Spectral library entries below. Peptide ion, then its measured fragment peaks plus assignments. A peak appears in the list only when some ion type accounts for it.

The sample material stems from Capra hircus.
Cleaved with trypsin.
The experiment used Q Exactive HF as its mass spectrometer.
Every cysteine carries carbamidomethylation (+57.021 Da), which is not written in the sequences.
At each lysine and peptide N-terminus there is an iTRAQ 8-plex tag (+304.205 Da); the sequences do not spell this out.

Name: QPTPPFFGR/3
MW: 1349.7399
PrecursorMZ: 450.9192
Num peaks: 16
101.071 171 imm Q
112.087 101 imm R-17
158.093 87 y1-17
175.119 127 y1
312.169 175 y5^2
342.179 87 PPF internal
362.182 113 y3-17
379.208 117 y3
392.197 70 PFF internal
405.274 122 a1
433.267 999 b1
509.253 57 y4-17
526.277 136 y4
623.330 441 y5
703.352 80 y6-17
720.387 463 y6
Assignment confidence: confident, 99%

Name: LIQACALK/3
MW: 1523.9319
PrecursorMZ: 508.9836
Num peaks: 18
101.071 342 imm Q
133.043 230 imm C(cam)
172.108 25 QA-28 internal
200.104 50 QA internal
204.081 87 AC-28 internal
232.075 59 AC internal
242.150 60 IQ internal
305.209 163 intact tag
390.297 67 a1
418.294 999 b1
451.315 457 y1
503.382 43 a2
531.378 503 b2
564.399 158 y2
635.437 76 y3
659.435 215 b3
730.477 85 b4
795.459 33 y4
Assignment confidence: confident, 99%

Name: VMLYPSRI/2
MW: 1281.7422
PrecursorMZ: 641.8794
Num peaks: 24
104.053 103 imm M
112.087 110 imm R-17
136.076 803 imm Y
236.648 50 y4^2
271.176 218 y2-17
288.202 79 y2
341.191 113 PSR internal
358.209 85 y3-17
376.282 257 a1
404.276 999 b1
455.261 645 y4-17
472.287 601 y4
507.320 93 a2
535.316 553 b2
576.334 96 b7^2
618.324 264 y5-17
620.408 127 a3
635.350 703 y5
648.404 419 b3
748.432 356 y6
783.474 62 a4
811.467 180 b4
879.475 873 y7
1134.637 205 b7-17
Assignment confidence: confident, 99%

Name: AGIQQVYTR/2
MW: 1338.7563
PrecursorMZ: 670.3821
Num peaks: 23
101.071 396 imm Q
112.088 217 imm R-17
136.075 207 imm Y
158.093 254 y1-17
175.119 999 y1
259.142 205 y2-17
276.167 181 y2
305.211 124 intact tag
356.193 125 QQV internal
370.210 190 IQQ internal
376.245 550 b1
422.205 237 y3-17
427.229 219 GIQQ internal
433.267 551 b2
439.230 189 y3
518.359 181 a3
538.299 120 y4
546.349 357 b3
666.356 229 y5
674.414 397 b4
794.416 493 y6
802.473 370 b5
964.529 995 y8
Assignment confidence: confident, 99%

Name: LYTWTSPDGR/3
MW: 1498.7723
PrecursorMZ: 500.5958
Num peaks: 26
112.087 55 imm R-17
136.076 602 imm Y
157.098 44 SP-28 internal
158.092 96 y1-17
159.092 999 imm W
175.119 189 y1
185.093 60 SP internal
213.087 56 PD internal
215.115 63 y2-17
222.614 127 y4^2
232.140 900 y2
330.142 38 y3-17
347.168 72 y3
390.297 130 a1
418.293 822 b1
427.193 128 y4-17
444.220 218 y4
513.240 27 y5-18
514.232 31 y5-17
531.253 219 y5
581.355 243 b2
632.299 317 y6
664.392 152 b3-18
682.401 74 b3
818.380 82 y7
919.430 37 y8
Assignment confidence: confident, 99%

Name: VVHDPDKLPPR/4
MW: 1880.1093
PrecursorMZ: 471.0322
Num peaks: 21
110.071 999 imm H
112.087 44 imm R-17
158.093 32 y1-17
175.119 223 y1
255.146 44 y2-17
272.172 38 y2
320.707 42 b3^2
352.202 97 y3-17
369.224 149 y3
376.283 63 a1
378.219 92 b4^2
404.277 508 b1
457.806 94 y5^2
475.348 37 a2
482.308 41 y4
503.344 270 b2
515.316 26 y6^2
563.846 199 y7^2
621.353 24 y8^2
645.387 38 PDK internal
758.467 29 PDKL internal
Assignment confidence: confident, 99%